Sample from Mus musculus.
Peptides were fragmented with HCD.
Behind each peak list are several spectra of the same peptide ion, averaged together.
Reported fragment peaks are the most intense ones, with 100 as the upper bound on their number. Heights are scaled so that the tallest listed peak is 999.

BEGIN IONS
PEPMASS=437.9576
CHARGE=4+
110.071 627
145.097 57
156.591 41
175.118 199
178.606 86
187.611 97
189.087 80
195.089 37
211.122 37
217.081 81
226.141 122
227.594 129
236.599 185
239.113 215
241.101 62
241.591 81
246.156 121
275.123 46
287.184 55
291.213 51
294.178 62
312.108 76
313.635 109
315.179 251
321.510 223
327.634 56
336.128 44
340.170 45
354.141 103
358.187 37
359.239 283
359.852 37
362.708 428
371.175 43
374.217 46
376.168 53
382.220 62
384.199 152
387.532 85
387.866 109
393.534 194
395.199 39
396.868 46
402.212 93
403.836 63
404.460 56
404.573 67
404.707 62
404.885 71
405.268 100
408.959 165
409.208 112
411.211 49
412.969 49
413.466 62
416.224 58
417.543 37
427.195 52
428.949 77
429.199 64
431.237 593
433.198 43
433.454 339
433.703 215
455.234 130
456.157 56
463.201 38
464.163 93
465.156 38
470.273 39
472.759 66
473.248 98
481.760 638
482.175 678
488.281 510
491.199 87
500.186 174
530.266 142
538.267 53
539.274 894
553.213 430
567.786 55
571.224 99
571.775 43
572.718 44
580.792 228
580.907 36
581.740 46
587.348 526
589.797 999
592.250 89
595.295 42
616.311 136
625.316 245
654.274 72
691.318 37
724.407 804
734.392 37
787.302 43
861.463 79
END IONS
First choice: [+144.1021]-S[+79.9663]TSATDTHHVELAR
Match probability: 0.95
Modifications: an iTRAQ 4-plex tag on the N-terminus and phosphorylation on S1
Formula: C66[13C]3H114N22[15N]O28P
Bond coverage: 12 of 13
Protein: Branched-chain alpha-ketoacid dehydrogenase kinase (Bckdk, O55028)
Species: Mus musculus
Order not fixed by the main ion series: T2-S3
Matched peaks: immonium H 110.07, y1+ 175.12, int TS 189.09, int TH-CO 211.12, int TD 217.08, int TH 239.11, y2+ 246.16, int HH 275.12, y5++ 294.18, b1+ 312.11, b2-H3PO4+ 315.18, y8+++ 321.51, int DTH-H2O 336.13, int DTH 354.14, y3+ 359.24, y9+++ 359.85, y6++ 362.71, int THH 376.17, y10+++ 393.53, b3-H3PO4+ 402.21, parent-H3PO4++++ 413.47, y7++ 431.24, parent-H2O++++ 433.45, parent-NH3++++ 433.70, y4-H2O+ 470.27, y8-H2O++ 472.76, b4-H3PO4+ 473.25, y8++ 481.76, b3-H2O+ 482.18, y4+ 488.28, int DTHH 491.20, b3+ 500.19, y9-H2O++ 530.27, y9++ 539.27, b4-H2O+ 553.21, b4+ 571.22, y10-H2O++ 580.79, b9++ 581.74, y5+ 587.35, y10++ 589.80, y11-H2O++ 616.31, y11++ 625.32, y6+ 724.41, b6+ 787.30, y7+ 861.46